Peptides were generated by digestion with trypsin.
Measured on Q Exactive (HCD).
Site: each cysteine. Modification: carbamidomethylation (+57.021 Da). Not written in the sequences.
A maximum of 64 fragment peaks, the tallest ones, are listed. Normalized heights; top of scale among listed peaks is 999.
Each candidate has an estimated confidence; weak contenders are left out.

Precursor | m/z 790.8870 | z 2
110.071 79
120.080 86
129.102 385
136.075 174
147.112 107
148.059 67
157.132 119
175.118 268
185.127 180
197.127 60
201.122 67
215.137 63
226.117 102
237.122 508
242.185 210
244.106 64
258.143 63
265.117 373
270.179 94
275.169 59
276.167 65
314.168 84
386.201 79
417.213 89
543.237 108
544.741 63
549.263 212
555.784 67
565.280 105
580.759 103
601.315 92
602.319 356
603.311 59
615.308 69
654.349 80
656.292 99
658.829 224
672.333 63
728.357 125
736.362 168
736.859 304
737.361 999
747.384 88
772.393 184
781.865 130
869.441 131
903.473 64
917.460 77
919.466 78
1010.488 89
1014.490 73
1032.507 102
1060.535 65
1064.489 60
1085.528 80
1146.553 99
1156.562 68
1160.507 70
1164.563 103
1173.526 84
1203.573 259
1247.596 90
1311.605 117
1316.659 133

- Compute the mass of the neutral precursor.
  Taking the proton mass 1.00728 off the m/z and then multiplying by 2 gives 1579.759 Da.

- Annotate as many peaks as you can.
  147.112 is y1; 275.169 is y2; 654.349 is y5; 869.441 is y7; 1032.507 is y8; 1146.553 is y9; 1203.573 is y10; 1316.659 is y11; 658.829 is y11(2+); 265.117 is b2; 549.263 is b5; 1064.489 is b9; 129.102 is y1-18; 258.143 is y2-17; 386.201 is y3-18; 1014.490 is y8-18; 417.213 is b4-18; 237.122 is a2; 110.071 is immonium H; 136.075 is immonium Y

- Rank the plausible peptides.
  TYLGNYSQHLEQK, 99%